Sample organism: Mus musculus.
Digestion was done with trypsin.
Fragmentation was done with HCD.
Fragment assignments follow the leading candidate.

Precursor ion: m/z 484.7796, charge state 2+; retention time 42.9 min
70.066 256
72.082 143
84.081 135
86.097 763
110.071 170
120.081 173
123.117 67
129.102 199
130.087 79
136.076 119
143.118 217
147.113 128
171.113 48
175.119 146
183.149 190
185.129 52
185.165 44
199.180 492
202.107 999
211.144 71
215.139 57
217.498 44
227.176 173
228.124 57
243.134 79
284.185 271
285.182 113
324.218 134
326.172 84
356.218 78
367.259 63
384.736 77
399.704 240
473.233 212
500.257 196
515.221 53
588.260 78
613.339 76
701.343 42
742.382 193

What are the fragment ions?
70.066 is Imm-P; 86.097 is Imm-L/I; 175.119 is y1; 199.180 is a2; 227.176 is b2; 356.218 is b3; 500.257 is y4; 613.339 is y5; 742.382 is y6

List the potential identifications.
IIELPNNR (very likely, 95%)

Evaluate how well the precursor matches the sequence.
The expected m/z is 484.7798, making the error -0.4 ppm.